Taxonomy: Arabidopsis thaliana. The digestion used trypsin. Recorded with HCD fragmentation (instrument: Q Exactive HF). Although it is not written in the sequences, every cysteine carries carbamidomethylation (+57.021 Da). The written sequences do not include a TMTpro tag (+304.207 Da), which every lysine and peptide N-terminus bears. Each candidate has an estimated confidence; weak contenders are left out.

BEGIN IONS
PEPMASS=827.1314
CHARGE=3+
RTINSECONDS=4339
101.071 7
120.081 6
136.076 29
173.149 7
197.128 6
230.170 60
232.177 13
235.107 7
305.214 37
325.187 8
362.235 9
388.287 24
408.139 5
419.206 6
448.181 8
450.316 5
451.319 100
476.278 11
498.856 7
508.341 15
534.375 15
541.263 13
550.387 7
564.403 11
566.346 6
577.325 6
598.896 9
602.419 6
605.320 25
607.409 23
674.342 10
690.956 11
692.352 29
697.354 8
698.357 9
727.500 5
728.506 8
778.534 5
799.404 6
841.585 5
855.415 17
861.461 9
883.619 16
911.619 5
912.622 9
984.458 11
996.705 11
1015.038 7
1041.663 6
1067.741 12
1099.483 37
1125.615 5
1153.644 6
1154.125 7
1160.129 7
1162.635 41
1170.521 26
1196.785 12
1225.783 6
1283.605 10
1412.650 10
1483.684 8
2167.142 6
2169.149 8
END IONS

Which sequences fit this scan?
{"GNESYEDAIEALKK": 0.99}

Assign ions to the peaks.
y1 451.319 | y2 883.619 | y3 996.705 | y3²⁺ 498.856 | y4 1067.741 | y4²⁺ 534.375 | y5 1196.785 | y5²⁺ 598.896 | y7²⁺ 690.956 | b1 362.235 | b2 476.278 | b3 605.320 | b4 692.352 | b5 855.415 | b6 984.458 | b7 1099.483 | b8 1170.521 | b9 1283.605 | b10 1412.650 | b11 1483.684 | b13²⁺ 1015.038 | b4-H2O 674.342 | a3 577.325 | internal YED 408.139 | imm(Y) 136.076 | tag ion 305.214

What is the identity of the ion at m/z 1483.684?
It is b11 at m/z 1483.684: the first 11 residues (GNESYEDAIEA), charge 1+.